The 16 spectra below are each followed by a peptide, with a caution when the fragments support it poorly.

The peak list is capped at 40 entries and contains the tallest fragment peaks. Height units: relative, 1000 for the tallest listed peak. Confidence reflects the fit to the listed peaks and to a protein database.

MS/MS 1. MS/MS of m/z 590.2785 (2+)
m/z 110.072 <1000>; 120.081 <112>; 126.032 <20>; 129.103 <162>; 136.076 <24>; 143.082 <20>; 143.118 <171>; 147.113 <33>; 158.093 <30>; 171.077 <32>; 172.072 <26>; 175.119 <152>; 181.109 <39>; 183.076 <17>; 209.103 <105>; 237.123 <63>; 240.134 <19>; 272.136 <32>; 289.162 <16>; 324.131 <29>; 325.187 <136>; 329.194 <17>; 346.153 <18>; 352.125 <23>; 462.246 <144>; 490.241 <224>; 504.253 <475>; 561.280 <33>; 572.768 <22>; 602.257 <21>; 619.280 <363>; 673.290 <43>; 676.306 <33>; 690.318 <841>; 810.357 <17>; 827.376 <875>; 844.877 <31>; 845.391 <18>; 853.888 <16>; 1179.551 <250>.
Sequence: (pyro)-QAGIHADTNNR
Reliability: 99%
Modifications: cyclisation to pyroglutamate on the N-terminus
Molecular formula: C47H74N18O18
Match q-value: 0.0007
Protein: non-specific serine/threonine protein kinase (A0A913YCT5)
Species: Exaiptasia diaphana
Order not fixed by the main ion series: Q1-A2, G3-I4, T8-N9
Labelled peaks: 110.07 [immonium H]; 827.38 [y7]; 690.32 [y6]; 504.25 [y4]; 619.28 [y5]; 1179.55 [prec]; 490.24 [b5]; 175.12 [y1]; 462.25 [a5]; 209.10 [internal HA]; 673.29 [y6-NH3]; 181.11 [internal HA-CO]; 676.31 [b7]; 561.28 [b6]; 272.14 [y2-NH3]; 158.09 [y1-NH3]; 324.13 [internal HAD]; 602.26 [y5-NH3]; 810.36 [y7-NH3]; 183.08 [b2]; 289.16 [y2]

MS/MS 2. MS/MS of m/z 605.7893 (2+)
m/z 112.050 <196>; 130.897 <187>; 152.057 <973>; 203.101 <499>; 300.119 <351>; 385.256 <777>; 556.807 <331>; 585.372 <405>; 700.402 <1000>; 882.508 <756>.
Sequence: TES(ph)LDSLPIR
Reliability: 95%
Modifications: phosphorylation on S3
Molecular formula: C48H84N13O21P
Order not fixed by the main ion series: T1-L4, S6-L7, P8-R10
Labelled peaks: 700.40 [y6]; 385.26 [y3]; 882.51 [y8-H3PO4]; 203.10 [a2]; 585.37 [y5]; 300.12 [b3-H3PO4]; 556.81 [prec-H3PO4²⁺]

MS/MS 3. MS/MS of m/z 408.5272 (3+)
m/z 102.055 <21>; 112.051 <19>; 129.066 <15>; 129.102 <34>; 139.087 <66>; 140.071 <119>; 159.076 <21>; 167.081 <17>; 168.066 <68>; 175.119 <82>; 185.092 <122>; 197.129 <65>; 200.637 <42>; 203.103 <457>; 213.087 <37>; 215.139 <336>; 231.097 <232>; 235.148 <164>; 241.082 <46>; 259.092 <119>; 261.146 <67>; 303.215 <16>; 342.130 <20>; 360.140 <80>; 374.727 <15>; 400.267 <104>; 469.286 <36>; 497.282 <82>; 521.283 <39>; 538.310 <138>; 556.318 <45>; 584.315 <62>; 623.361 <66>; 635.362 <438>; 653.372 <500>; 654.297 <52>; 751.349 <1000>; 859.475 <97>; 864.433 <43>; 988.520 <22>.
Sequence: TEEIPSS(ph)PKR
Reliability: 98%
Modifications: phosphorylation on S7
Molecular formula: C48H83N14O21P
Protein: Symplekin (A0A913WNZ0)
Species: Exaiptasia diaphana
Order not fixed by the main ion series: T1-E2, S6-S7
Labelled peaks: 751.35 [y6]; 653.37 [y6-H3PO4]; 203.10 [a2]; 231.10 [b2]; 235.15 [y4-H3PO4²⁺]; 185.09 [internal PS]; 259.09 [internal EE]; 400.27 [y3]; 175.12 [y1]; 360.14 [b3]; 654.30 [y5]; 241.08 [internal EE-H2O]; 556.32 [y5-H3PO4]; 864.43 [y7]; 200.64 [y3²⁺]; 213.09 [b2-H2O]; 469.29 [y4-H3PO4]; 102.06 [immonium E]; 342.13 [b3-H2O]; 167.08 [internal PS-H2O]; 303.22 [y2]

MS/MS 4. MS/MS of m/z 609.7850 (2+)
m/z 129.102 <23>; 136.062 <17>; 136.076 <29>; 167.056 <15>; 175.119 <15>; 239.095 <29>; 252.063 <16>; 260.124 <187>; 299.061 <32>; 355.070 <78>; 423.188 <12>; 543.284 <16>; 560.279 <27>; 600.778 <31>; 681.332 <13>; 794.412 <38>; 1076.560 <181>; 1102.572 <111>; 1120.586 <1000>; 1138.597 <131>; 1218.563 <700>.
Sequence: RTS(ph)LSYQQR
Reliability: 60%
Close rivals: RT(ph)SLSYQQR, probability 25%; another sequence or form, probability 15%
Protein: EH domain-binding protein 1-like (A0A913YR04)
Species: Exaiptasia diaphana
Labelled peaks (best match): 1218.56 [prec]; 794.41 [y6]; 600.78 [prec-H2O²⁺]; 136.08 [immonium Y]; 175.12 [y1]; 681.33 [y5]

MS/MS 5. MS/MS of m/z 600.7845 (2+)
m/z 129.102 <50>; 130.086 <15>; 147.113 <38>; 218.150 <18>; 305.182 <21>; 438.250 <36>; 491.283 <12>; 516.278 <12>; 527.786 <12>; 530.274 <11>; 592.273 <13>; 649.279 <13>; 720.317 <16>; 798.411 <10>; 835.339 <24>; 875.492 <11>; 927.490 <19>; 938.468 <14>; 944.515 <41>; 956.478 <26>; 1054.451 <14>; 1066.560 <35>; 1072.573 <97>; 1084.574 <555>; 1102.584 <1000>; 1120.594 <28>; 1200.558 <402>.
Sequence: ASS(ph)LRDSVSAK
Reliability: 65%
Close rivals: AS(ph)SLRDSVSAK, probability 25%
Protein: 40S ribosomal protein S6 (A0A913XHB6)
Species: Exaiptasia diaphana
Labelled peaks (best match): 1200.56 [prec]; 129.10 [y1-H2O]; 944.52 [y9-H3PO4]; 147.11 [y1]; 438.25 [y8²⁺]; 956.48 [b10-H3PO4]; 305.18 [y3]; 218.15 [y2]; 130.09 [y1-NH3]; 1054.45 [b10]; 592.27 [prec-NH3²⁺]; 491.28 [y5]; 516.28 [y10-H3PO4²⁺]; 875.49 [y8]; 798.41 [b8-H3PO4]

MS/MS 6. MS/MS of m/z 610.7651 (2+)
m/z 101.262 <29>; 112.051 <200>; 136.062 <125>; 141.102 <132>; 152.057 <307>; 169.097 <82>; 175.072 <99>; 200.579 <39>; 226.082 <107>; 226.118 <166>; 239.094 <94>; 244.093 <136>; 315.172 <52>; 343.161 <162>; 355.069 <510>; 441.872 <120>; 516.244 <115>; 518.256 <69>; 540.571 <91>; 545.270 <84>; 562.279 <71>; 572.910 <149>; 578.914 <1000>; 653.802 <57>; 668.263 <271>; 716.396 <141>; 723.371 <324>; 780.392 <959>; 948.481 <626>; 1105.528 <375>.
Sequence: SSS(ph)VGGLSTM(ox)AK
Reliability: 95%
Modifications: phosphorylation on S3 and oxidation on M10
Molecular formula: C45H82N13O22PS
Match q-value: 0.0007
Protein: Leucine-rich repeat flightless-interacting protein 2 (A0A913YBF8)
Species: Exaiptasia diaphana
Order not fixed by the main ion series: S3-V4, G6-L7, S8-K12
Labelled peaks: 780.39 [y8]; 948.48 [y10-H3PO4]; 723.37 [y7]; 668.26 [b7]; 343.16 [b4-H3PO4]; 716.40 [y8-CH4SO]; 244.09 [b3-H3PO4]; 175.07 [b2]; 518.26 [y11-H3PO4²⁺]; 315.17 [internal GGLS]

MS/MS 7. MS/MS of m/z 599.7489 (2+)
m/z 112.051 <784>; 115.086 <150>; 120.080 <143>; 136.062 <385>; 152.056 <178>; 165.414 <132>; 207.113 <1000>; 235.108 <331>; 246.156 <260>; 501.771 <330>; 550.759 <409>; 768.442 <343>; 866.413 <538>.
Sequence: SFS(ph)TAS(ph)IVAR
Reliability: 25%
Close rivals: SFS(ph)T(ph)ASIVAR, probability 20%; SFST(ph)AS(ph)IVAR, probability 10%; another sequence or form, probability 45%
Labelled peaks (best match): 207.11 [a2]; 866.41 [y8-H3PO4]; 550.76 [prec-H3PO4²⁺]; 235.11 [b2]; 246.16 [y2]; 120.08 [immonium F]

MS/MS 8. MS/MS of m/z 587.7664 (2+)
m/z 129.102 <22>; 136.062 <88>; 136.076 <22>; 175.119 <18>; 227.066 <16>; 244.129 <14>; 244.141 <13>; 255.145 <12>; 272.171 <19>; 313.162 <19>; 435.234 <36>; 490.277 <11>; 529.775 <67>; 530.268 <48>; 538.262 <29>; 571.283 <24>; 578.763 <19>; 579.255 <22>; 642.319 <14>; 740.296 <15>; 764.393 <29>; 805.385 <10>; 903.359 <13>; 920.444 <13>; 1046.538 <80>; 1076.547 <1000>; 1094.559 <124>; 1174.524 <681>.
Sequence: RSS(ph)SLEYPR
Reliability: 80%
Close rivals: RS(ph)SSLEYPR, probability 5%; another sequence or form, probability 15%
Labelled peaks (best match): 1174.52 [prec]; 435.23 [y3]; 764.39 [y6]; 579.26 [prec-NH3²⁺]; 136.08 [immonium Y]; 272.17 [y2]; 313.16 [b3-H3PO4]; 578.76 [prec-H2O²⁺]; 175.12 [y1]; 740.30 [b6]; 642.32 [b6-H3PO4]; 903.36 [b7]; 244.14 [b2]; 920.44 [y8-H3PO4]; 255.15 [y2-NH3]; 805.39 [b7-H3PO4]

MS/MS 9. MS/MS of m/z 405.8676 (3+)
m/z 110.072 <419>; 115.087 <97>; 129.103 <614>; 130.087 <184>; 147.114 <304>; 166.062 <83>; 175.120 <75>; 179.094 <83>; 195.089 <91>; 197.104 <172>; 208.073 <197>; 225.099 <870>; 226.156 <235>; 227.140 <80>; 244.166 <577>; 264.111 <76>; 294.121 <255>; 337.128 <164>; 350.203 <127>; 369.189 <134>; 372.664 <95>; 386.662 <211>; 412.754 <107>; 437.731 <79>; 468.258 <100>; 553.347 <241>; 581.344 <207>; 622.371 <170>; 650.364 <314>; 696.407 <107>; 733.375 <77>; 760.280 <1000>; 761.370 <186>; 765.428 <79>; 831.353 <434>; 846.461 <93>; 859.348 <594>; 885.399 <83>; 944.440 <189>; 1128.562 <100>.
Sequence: SHS(ph)PDRVIPK
Reliability: 98%
Modifications: phosphorylation on S3
Molecular formula: C49H83N16O18P
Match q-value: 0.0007
Order not fixed by the main ion series: P4-R6
Labelled peaks: 760.28 [b6]; 225.10 [b2]; 129.10 [y1-H2O]; 859.35 [b7]; 244.17 [y2]; 831.35 [a7]; 110.07 [immonium H]; 147.11 [y1]; 294.12 [b3-H3PO4]; 226.16 [y2-H2O]; 581.34 [internal PDRVI]; 761.37 [b7-H3PO4]; 130.09 [y1-NH3]; 197.10 [a2]; 369.19 [internal PDR]; 412.75 [y7²⁺]; 1128.56 [y9]; 468.26 [internal PDRV]; 227.14 [y2-NH3]; 437.73 [b8-H3PO4²⁺]

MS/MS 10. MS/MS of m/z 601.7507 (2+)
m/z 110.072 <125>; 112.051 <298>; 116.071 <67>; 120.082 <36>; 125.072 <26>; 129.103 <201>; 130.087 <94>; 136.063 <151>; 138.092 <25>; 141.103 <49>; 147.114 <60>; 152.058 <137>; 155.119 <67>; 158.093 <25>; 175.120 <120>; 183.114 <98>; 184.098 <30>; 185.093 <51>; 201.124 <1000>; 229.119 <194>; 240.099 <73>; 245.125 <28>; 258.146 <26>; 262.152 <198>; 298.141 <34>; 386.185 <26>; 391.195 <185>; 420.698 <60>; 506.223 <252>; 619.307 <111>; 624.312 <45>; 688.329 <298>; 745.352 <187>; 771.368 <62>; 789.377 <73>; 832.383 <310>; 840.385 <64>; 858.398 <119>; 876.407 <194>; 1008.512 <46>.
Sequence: DLSTS(ph)LDESR
Reliability: 90%
Modifications: phosphorylation on S5
Molecular formula: C44H76N13O24P
Protein: Rootletin-like coiled-coil domain-containing protein (A0A913X998)
Species: Exaiptasia diaphana
Order not fixed by the main ion series: D1-L2, S3-S5
Labelled peaks: 201.12 [a2]; 688.33 [y6-H3PO4]; 506.22 [y4]; 262.15 [y2]; 229.12 [b2]; 876.41 [y8-H3PO4]; 391.20 [y3]; 175.12 [y1]; 619.31 [y5]; 789.38 [y7-H3PO4]; 298.14 [b3-H2O]; 245.13 [y2-NH3]; 158.09 [y1-NH3]

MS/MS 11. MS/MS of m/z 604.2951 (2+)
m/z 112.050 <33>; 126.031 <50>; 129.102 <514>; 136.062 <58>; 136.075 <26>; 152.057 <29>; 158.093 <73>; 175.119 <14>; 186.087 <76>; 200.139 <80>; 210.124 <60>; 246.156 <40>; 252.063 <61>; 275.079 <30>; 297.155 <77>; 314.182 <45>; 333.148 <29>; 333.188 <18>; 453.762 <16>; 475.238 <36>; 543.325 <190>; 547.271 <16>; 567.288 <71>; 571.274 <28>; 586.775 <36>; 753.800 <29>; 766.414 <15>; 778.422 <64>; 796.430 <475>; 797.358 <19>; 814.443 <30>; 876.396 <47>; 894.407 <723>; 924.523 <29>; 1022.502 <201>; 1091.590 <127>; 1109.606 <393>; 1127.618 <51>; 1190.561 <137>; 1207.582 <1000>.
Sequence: NAKPSS(ph)PLSAR
Reliability: 95%
Close rivals: NAKPS(ph)SPLSAR, probability 5%
Modifications: phosphorylation on S6
Molecular formula: C47H83N16O19P
Protein: Uncharacterized protein (A0A913XPY2)
Species: Exaiptasia diaphana
Order not fixed by the main ion series: S5-S6, P7-L8
Labelled peaks (best match): 1207.58 [prec]; 894.41 [y8]; 796.43 [y8-H3PO4]; 1022.50 [y9]; 543.33 [y5]; 200.14 [internal AK]; 297.16 [b3-NH3]; 186.09 [b2]; 158.09 [a2]; 567.29 [b6-H3PO4]; 876.40 [y8-H2O]; 314.18 [b3]; 246.16 [y2]; 924.52 [y9-H3PO4]; 797.36 [y7]; 333.19 [y3]; 547.27 [y10²⁺]; 175.12 [y1]

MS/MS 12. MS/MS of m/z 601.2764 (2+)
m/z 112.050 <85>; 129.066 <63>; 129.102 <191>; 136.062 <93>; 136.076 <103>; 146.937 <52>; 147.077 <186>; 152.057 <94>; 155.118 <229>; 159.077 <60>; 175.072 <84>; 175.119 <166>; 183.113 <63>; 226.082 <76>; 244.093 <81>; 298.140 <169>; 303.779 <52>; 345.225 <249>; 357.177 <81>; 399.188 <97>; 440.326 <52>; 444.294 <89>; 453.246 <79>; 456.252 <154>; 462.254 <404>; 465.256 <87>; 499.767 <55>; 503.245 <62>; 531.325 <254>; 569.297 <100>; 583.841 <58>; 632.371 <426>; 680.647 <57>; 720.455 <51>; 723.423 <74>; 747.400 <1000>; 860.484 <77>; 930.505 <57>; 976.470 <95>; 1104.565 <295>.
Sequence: SSS(ph)IDTSVVAR
Reliability: 85%
Close rivals: SS(ph)SIDTSVVAR, probability 5%
Modifications: phosphorylation on S3
Molecular formula: C45H81N14O22P
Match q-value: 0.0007
Protein: Trafficking kinesin-binding protein C-terminal domain-containing protein (A0A913XP03)
Species: Exaiptasia diaphana
Order not fixed by the main ion series: V9-A10
Labelled peaks (best match): 747.40 [y7]; 632.37 [y6]; 531.33 [y5]; 345.23 [y3]; 147.08 [a2]; 175.12 [y1]; 444.29 [y4]; 465.26 [y9-H3PO4²⁺]; 175.07 [b2]; 244.09 [b3-H3PO4]; 357.18 [b4-H3PO4]; 860.48 [y8]

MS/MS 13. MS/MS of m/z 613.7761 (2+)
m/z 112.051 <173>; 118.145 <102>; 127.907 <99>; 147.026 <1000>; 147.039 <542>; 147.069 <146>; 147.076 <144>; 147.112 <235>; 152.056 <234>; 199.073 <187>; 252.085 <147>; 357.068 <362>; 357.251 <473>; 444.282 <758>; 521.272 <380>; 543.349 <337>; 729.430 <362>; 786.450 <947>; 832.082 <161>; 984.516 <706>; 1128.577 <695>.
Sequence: SGS(ph)EGWVSPLK
Reliability: 85%
Close rivals: S(ph)GSEGWVSPLK, probability 10%
Modifications: phosphorylation on S3
Molecular formula: C51H80N13O20P
Order not fixed by the main ion series: S1-E4, P9-L10
Labelled peaks (best match): 786.45 [y7]; 444.28 [y4]; 984.52 [y9-H3PO4]; 357.25 [y3]; 521.27 [y10-H3PO4²⁺]; 729.43 [y6]; 543.35 [y5]; 147.11 [y1]

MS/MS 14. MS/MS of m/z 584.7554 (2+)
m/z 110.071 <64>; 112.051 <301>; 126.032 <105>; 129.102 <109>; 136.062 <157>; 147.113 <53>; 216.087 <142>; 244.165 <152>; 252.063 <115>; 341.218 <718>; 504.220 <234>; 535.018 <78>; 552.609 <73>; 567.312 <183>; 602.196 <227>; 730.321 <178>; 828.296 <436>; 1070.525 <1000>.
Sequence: RYS(ph)DPEPPK
Reliability: 98%
Modifications: phosphorylation on S3
Molecular formula: C48H74N13O19P
Protein: Tight junction protein ZO-1-like (A0A913X555)
Species: Exaiptasia diaphana
Order not fixed by the main ion series: R1-D4, P5-E6
Labelled peaks: 341.22 [y3]; 828.30 [b6]; 504.22 [b4-H3PO4]; 602.20 [b4]; 567.31 [y5]; 730.32 [b6-H3PO4]; 244.17 [y2]; 129.10 [y1-H2O]; 147.11 [y1]

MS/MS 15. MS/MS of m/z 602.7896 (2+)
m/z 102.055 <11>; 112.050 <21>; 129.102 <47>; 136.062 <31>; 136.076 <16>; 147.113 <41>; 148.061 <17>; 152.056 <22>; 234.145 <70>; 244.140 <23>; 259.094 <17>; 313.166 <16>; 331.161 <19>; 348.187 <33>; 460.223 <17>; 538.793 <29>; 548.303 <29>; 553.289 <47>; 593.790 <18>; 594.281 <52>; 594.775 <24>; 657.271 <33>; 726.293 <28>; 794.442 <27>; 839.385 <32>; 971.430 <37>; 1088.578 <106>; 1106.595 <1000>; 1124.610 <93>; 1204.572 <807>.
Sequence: RSS(ph)FVSLNSK
Reliability: 90%
Close rivals: RS(ph)SFVSLNSK, probability 5%
Modifications: phosphorylation on S3
Molecular formula: C48H82N15O19P
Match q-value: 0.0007
Protein: C2 domain-containing protein (A0A913XBU8)
Species: Exaiptasia diaphana
Order not fixed by the main ion series: R1-S2, F4-V5, S6-L7
Labelled peaks (best match): 1204.57 [prec]; 234.15 [y2]; 594.28 [prec-NH3²⁺]; 129.10 [y1-H2O]; 147.11 [y1]; 971.43 [b8]; 348.19 [y3]; 657.27 [b5]; 839.39 [b7-H2O]; 548.30 [y5]; 726.29 [b6-H2O]; 794.44 [y7]; 594.78 [prec-NH3²⁺ iso1]; 244.14 [b2]; 331.16 [y3-NH3]; 593.79 [prec-H2O²⁺]; 460.22 [b4-H3PO4]; 313.17 [b3-H3PO4]

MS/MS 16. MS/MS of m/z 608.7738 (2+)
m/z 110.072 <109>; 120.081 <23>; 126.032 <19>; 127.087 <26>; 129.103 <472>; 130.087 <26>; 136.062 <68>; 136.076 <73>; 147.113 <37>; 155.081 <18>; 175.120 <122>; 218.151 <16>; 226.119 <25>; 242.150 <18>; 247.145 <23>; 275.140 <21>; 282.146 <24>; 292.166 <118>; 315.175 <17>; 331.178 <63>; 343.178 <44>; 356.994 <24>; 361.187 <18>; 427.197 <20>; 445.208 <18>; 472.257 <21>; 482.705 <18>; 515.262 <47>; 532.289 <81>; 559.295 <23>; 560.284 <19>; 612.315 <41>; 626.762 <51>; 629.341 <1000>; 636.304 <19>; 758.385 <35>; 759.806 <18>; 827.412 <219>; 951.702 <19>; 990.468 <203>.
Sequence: KYS(ph)EPPPYR
Reliability: 99%
Modifications: phosphorylation on S3
Molecular formula: C53H78N13O18P
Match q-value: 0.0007
Protein: C2 domain-containing protein (A0A913XMQ4)
Species: Exaiptasia diaphana
Order not fixed by the main ion series: K1-Y2, P6-Y8
Labelled peaks: 629.34 [y5]; 827.41 [y7-H3PO4]; 990.47 [y8-H3PO4]; 175.12 [y1]; 292.17 [b2]; 532.29 [y4]; 136.08 [immonium Y]; 515.26 [y4-NH3]; 612.32 [y5-NH3]; 758.39 [y6]; 275.14 [b2-NH3]; 361.19 [b3-H3PO4]; 315.18 [y5²⁺]

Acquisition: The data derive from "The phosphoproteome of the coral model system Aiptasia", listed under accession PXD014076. Species sampled: Exaiptasia diaphana. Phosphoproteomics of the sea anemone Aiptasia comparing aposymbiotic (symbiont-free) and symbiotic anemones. Conditions of this sample: material: whole anemones; extract: TiO2 phosphopeptide enrichment after high pH fractionation. Protease used: trypsin. Note that fragments of known charge are reported as if singly charged.